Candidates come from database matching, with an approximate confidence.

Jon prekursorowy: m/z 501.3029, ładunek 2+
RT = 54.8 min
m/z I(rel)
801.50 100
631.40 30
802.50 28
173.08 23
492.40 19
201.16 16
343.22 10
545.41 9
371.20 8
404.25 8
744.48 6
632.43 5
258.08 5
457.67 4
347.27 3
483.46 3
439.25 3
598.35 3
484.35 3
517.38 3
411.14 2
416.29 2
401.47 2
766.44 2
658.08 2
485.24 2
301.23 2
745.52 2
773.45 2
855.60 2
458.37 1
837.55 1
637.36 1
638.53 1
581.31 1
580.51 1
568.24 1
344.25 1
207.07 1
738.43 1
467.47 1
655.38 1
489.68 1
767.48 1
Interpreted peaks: y3 +SIK at 347.27, y4 +G at 404.25, y5 +I at 517.38, y6 +N at 631.40, y7 +I at 744.48, y8 +G at 801.50, y8^2 at 401.47, b2 +SL at 201.16, b3 +G at 258.08, b4 +I at 371.20, b6 +NI at 598.35, a2 at 173.08, a4 at 343.22, precursor-H2O^2 at 492.40, y6 13C at 632.43, y7 13C at 745.52, y8 13C at 802.50
Potential peptides: {"SLGINIGSIK": 0.99}
Formula: C44H80N12O14
Share of listed intensity explained: 83%
Backbone bonds with an ion: 6 of 9
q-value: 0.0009
Neutral mass: 1000.591 Da

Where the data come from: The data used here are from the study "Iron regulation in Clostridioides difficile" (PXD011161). Origin (species): Clostridioides difficile 050-P50-2011. The sample: material: cells (cytoplasmic proteome); genotype: wild type; treatment: high iron; dose: 15 µM iron; time: exponential growth phase; medium: Clostridium difficile minimal medium (CDMM). Protein digestion was performed with trypsin. The instrument was LTQ Orbitrap Elite, and the fragmentation method was CID. Low-resolution MS/MS; allow 0.5 m/z on fragment masses.